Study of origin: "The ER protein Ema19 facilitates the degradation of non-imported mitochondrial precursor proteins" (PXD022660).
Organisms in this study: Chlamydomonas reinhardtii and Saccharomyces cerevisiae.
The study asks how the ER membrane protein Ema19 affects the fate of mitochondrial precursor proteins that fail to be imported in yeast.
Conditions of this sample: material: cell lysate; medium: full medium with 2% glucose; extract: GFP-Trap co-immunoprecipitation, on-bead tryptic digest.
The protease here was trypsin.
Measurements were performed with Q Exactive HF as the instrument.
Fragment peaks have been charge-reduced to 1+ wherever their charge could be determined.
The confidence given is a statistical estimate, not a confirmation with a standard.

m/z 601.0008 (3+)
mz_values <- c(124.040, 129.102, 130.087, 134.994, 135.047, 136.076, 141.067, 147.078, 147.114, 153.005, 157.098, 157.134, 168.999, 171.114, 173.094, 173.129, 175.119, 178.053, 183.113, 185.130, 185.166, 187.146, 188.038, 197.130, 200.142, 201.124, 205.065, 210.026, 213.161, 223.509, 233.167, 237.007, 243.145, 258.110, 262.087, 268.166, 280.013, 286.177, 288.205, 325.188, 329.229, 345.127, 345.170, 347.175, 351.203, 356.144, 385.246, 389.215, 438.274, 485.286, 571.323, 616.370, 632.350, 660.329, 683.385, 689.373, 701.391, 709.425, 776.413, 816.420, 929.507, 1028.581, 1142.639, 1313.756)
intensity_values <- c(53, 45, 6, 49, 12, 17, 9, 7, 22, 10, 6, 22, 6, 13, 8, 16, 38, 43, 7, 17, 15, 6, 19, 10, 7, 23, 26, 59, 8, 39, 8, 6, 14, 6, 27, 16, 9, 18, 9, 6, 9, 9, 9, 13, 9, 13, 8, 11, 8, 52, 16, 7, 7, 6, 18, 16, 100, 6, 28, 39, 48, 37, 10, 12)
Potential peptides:
1. GM[Oxidation]GLLTAIVIDPSKANGK [0.99]
Monoisotopic mass: 1799.9815 Da; Matched intensity: 39%; Bonds covered: 10 of 17; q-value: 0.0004; Source protein: Ornithine aminotransferase (CAR2, P07991); Location: 356-373; Organism: Saccharomyces cerevisiae; Observed mass: 1799.981 Da; Order not shown by the fragments: G1-M2, T6-A7, P12-K14, A15-G17
Interpreted peaks: 147.114 = y1, 389.215 = y4, 701.391 = y7, 351.203 = y7^2, 816.420 = y8, 929.507 = y9, 1028.581 = y10, 571.323 = y11^2, 1313.756 = y13, 205.065 = b2, 262.087 = b3, 660.329 = b7, 129.102 = y1-18, 130.087 = y1-17, 683.385 = y7-18, 141.067 = b2-64, 709.425 = b8-64, 632.350 = a7, 268.166 = LTA-18 internal, 286.177 = LTA internal, 385.246 = GLLT internal